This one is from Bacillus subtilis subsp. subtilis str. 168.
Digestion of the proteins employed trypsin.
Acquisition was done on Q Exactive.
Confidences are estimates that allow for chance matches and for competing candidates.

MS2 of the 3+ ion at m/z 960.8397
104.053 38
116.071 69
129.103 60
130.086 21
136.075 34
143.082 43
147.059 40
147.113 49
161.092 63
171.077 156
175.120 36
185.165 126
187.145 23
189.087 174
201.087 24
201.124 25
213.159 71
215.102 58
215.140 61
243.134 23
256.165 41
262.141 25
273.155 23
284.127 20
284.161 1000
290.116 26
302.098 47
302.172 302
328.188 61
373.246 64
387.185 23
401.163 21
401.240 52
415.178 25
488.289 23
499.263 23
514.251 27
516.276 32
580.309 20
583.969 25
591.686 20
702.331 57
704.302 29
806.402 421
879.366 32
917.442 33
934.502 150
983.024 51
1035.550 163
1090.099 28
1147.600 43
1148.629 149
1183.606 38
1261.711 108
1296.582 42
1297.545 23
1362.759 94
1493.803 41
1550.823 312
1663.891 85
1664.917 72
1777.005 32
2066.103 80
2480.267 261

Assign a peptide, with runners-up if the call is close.
STLVDADLTGMLLGMTLLTKPEEIYR
Estimated confidence: 99%

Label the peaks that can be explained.
284.161 b3-H2O
806.402 y6
1550.823 y13
302.172 b3
2480.267 y22
189.087 b2
1035.550 y8
171.077 b2-H2O
934.502 y7
1148.629 y9
185.165 int. LV-CO
1261.711 y10
1362.759 y11
1663.891 y14
2066.103 y18
213.159 int. LV
373.246 a4
161.092 a2
215.140 int. TL
328.188 int. LVD
215.102 int. VD
702.331 b7
401.240 b4
983.024 y17^2
302.098 int. DAD
1147.600 y20^2
1493.803 y12
104.053 Imm-M
175.120 y1
136.075 Imm-Y
1777.005 y15
1090.099 y19^2
290.116 int. TGM
243.134 int. EI
387.185 int. DLTG
187.145 int. TL-CO
401.163 int. VDAD
580.309 y4

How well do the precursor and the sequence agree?
The calculated value is m/z 960.8414, and the resulting error is -1.8 ppm.